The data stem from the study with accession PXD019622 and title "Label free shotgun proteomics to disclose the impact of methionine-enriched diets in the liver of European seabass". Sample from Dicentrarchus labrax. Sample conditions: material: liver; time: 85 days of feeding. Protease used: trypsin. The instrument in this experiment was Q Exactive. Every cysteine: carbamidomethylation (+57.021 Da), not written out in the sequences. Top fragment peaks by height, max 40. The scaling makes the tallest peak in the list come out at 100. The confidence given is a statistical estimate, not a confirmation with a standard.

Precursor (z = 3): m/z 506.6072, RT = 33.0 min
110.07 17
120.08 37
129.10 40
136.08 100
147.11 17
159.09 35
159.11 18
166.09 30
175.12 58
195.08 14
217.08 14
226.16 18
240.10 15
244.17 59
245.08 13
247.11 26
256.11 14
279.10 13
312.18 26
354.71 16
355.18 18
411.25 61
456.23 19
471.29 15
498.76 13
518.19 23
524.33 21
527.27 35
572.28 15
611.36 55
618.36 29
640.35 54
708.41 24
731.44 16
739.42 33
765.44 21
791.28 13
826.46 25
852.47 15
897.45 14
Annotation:
m/z 120.08: F immonium
m/z 129.10: y1-18
m/z 147.11: y1
m/z 226.16: y2-18
m/z 244.17: y2
m/z 471.29: y4
m/z 572.28: b5
m/z 618.36: y5
m/z 731.44: y6
Rank 1: GRDKDTNLFLNPK
Match confidence: confident, 99%
Other contenders: none
PTMs: none | Monoisotopic mass: 1516.7998 Da | Share of listed intensity explained: 22% | Neutral mass: 1516.800 Da | Stretches of unproven order: G1-D5, T6-N7, L10-N11
Probable second peptide in the scan: QEYDESGPSIVHR (3+), giving y1 175.12, y2 312.18, y3 411.25, y4 524.33, y5 611.36, y6 708.41, y7 765.44, y8 852.47